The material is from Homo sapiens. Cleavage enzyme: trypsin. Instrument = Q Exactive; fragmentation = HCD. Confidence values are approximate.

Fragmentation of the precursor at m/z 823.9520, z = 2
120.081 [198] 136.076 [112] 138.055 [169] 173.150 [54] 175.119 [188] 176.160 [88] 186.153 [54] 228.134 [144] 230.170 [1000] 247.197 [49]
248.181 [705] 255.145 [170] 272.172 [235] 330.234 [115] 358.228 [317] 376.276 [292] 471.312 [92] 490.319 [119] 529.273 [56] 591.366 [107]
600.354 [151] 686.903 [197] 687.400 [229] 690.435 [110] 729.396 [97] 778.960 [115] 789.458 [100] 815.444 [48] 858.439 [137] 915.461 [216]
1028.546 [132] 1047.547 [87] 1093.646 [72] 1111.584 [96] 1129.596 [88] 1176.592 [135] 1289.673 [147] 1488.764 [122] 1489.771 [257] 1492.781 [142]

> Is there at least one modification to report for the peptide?
Reportable modification: yes; a TMT 6/10/11-plex tag on the N-terminus.

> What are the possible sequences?
[+229.1629]-QLEEEGITFVPR [firm, 99%]

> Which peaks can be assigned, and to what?
230.170 tag ion | 358.228 b1 | 272.172 y2 | 915.461 b6 | 120.081 imm(F) | 175.119 y1 | 255.145 y2-NH3 | 600.354 b3 | 1289.673 y11 | 858.439 b5 | 1176.592 y10 | 1028.546 b7 | 330.234 a1 | 789.458 y7 | 729.396 b4 | 1111.584 b8-H2O | 471.312 b2 | 1129.596 b8 | 1047.547 y9 | 815.444 parent-NH3²⁺

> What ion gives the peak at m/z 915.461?
The signal at m/z 915.461 corresponds to b6, namely the first 6 residues (QLEEEG), charge 1+.